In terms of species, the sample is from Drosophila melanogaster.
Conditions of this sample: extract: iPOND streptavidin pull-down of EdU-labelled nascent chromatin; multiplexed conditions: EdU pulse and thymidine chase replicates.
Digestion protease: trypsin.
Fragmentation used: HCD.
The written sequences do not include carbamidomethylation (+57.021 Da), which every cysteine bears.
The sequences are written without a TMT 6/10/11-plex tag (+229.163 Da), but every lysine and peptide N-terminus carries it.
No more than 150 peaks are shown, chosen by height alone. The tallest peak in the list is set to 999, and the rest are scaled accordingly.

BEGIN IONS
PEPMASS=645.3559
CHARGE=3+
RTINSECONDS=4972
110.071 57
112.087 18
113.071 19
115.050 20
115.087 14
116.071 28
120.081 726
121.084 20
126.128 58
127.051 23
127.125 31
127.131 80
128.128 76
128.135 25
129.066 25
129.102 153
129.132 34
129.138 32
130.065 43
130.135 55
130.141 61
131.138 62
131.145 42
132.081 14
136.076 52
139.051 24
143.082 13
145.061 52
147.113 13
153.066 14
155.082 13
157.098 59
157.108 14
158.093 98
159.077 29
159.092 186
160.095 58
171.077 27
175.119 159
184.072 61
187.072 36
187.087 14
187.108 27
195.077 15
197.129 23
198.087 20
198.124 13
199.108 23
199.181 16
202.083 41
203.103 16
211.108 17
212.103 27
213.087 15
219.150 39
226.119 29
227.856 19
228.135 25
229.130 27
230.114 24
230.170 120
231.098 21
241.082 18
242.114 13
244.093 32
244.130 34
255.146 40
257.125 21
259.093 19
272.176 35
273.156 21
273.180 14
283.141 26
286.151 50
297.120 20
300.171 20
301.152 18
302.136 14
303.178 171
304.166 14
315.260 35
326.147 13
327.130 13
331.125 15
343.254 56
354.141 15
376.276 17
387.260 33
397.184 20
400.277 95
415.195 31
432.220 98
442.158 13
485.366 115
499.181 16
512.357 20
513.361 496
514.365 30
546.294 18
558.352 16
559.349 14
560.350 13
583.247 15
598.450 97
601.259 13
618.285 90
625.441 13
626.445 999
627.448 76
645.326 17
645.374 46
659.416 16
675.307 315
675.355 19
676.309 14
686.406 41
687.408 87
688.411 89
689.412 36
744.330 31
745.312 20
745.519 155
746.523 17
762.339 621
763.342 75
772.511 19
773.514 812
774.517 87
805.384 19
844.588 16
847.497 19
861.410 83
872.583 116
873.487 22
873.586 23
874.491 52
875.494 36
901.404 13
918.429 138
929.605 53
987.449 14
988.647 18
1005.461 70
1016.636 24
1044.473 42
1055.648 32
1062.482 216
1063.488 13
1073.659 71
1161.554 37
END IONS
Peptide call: LGLLFVGSGVSGGEEGAR, probability 0.99
Mods: only the fixed ones; Calculated mass: 1933.0472 Da; Matched intensity: 81%; Backbone bonds with an ion: 15 of 17; Residues the ladder does not order: G13-E14, G16-A17
Annotated peaks: R-NH3 immonium (112.087); int. GG (115.050); F immonium (120.081); F immonium iso1 (121.084); reporter (126.128); int. GS-H2O (127.051); reporter (127.125); reporter (127.131); reporter (128.128); reporter (128.135); int. GA (129.066); int. VG-CO (129.102); reporter (129.132); reporter (129.138); reporter (130.135); reporter (130.141); reporter (131.138); reporter (131.145); int. GS (145.061); int. VG (157.098); y1-H2O (157.108); y1-NH3 (158.093); int. GE-CO (159.077); y1 (175.119); int. GSG-H2O (184.072); int. GE (187.072); int. VS (187.108); int. GSG (202.083); int. VGS-H2O (226.119); y2-NH3 (229.130); cleaved tag (230.170); int. EE-CO (231.098); int. EE-H2O (241.082); int. GGE (244.093); int. VGS (244.130); int. EE (259.093); y3-NH3 (286.151); int. VGSG (301.152); y3 (303.178); int. FVG (304.166); a1 (315.260); int. SGGE (331.125); b1 (343.254); b2 (400.277); y4-NH3 (415.195); y4 (432.220); a3 (485.366); b3 (513.361); b3 iso1 (514.365); a4 (598.450); y6-NH3 (601.259); y6 (618.285); b4 (626.445); b4 iso1 (627.448); y7 (675.307); y7 iso1 (676.309); y8-H2O (744.330); y8-NH3 (745.312); a5 (745.519); a5 iso1 (746.523); y8 (762.339); y8 iso1 (763.342); b5 (773.514); b5 iso1 (774.517); a6 (844.588); y9 (861.410); b6 (872.583); b6 iso1 (873.586); y10-NH3 (901.404); y10 (918.429); b7 (929.605); y11-H2O (987.449); a8 (988.647); y11 (1005.461); b8 (1016.636); y12-H2O (1044.473); b9-H2O (1055.648); y12 (1062.482); y12 iso1 (1063.488); b9 (1073.659); y13 (1161.554)